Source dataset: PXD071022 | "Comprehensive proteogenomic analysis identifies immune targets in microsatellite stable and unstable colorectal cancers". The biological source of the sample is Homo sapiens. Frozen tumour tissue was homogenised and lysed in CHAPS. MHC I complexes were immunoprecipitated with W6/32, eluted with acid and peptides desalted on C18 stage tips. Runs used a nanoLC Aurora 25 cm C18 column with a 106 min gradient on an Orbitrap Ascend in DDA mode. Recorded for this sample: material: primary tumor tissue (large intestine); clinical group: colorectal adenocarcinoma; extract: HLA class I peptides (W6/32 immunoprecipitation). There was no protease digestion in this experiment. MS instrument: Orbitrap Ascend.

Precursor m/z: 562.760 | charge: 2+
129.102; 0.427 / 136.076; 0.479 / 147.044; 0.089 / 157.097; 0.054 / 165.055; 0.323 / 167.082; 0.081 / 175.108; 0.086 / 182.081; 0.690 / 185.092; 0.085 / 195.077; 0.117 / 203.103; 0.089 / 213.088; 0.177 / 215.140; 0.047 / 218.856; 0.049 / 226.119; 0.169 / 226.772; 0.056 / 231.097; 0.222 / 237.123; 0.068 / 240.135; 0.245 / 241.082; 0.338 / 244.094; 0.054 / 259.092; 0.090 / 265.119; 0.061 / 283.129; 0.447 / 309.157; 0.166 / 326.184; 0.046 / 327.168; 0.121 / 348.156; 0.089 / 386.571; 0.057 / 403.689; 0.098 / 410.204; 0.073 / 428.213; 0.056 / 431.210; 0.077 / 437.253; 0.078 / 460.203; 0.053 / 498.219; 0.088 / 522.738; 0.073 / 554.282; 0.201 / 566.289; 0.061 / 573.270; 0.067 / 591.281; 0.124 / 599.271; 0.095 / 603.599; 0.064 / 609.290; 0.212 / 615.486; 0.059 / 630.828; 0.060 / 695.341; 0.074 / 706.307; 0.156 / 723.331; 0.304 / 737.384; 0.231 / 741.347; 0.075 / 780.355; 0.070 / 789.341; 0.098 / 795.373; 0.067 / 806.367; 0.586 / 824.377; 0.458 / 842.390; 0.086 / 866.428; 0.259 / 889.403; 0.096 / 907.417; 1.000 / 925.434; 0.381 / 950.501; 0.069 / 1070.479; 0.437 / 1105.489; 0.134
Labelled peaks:
mz,ion
136.076,imm. Y
175.108,int(TT-CO)
182.081,y1
185.092,int(TT-H2O)
203.103,int(TT)
226.119,int(PQ)
231.097,a2
241.082,b2-H2O
259.092,b2
265.119,y2-H2O
283.129,y2
309.157,int(PQT-H2O)
327.168,int(PQT)
428.213,int(PQTT)
498.219,b4-H2O
591.281,y5-H2O
609.290,y5
723.331,b6-H2O
737.384,y6
741.347,b6
824.377,b7-H2O
842.390,b7
866.428,y7
925.434,b8-H2O
What it could be:
* EEEKPQTTY (0.99)
Modified residues: none
Formula: C48H73N11O20
Explained intensity: 48%
Cleavages seen: 6 of 8
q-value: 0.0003
Source protein: DnaJ homolog subfamily C member 18 (DNAJC18, Q9H819)
Position in protein: 218-226
Protein's organism: Homo sapiens
Observed mass: 1123.505 Da